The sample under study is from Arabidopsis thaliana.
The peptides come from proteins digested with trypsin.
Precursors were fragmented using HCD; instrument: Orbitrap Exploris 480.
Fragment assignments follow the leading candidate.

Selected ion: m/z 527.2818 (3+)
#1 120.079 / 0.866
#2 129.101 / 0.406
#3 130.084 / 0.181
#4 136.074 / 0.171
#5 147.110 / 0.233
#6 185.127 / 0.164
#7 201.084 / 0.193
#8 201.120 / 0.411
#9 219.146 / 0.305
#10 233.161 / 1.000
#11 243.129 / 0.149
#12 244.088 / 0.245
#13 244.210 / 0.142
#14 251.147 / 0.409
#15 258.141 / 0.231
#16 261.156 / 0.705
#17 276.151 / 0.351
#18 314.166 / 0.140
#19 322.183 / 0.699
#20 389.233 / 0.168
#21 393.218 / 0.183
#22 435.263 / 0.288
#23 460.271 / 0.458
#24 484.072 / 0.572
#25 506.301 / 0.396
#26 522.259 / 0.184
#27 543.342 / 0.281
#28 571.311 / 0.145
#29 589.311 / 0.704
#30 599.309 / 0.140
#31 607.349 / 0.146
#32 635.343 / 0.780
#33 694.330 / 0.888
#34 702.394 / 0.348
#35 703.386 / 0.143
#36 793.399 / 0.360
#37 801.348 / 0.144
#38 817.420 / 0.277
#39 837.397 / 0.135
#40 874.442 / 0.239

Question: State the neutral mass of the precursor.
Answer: Neutral mass: 1578.824 Da; formula: (m/z − 1.00728) × 3.

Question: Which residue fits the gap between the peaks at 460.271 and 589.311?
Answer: The step is 129.040; glutamate (E) has residue mass 129.043 and matches it.

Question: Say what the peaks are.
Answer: 635.343 = b6, 589.311 = y5, 322.183 = b3, 460.271 = y4, 251.147 = b2, 129.101 = y1-18, 506.301 = b5, 276.151 = y2, 702.394 = y6, 435.263 = b4, 817.420 = y7, 244.088 = internal AGD, 874.442 = y8, 147.110 = y1, 258.141 = y2-18, 201.084 = internal AE, 393.218 = internal HALA, 130.084 = y1-17, 389.233 = y3, 185.127 = internal AL, 243.129 = internal IE, 607.349 = a6, 314.166 = internal LAE

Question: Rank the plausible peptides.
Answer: IHALAEAGDIEALEK (prob. 0.99)

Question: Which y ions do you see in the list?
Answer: y1, y2, y3, y4, y5, y6, y7 and y8.

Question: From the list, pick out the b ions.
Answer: b2, b3, b4, b5 and b6.

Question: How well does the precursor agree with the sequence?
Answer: Theoretical m/z = 527.2824, thus error = -1.1 ppm.

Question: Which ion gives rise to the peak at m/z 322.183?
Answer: Peak m/z 322.183 -> b3: the first 3 residues (IHA), charge 1+.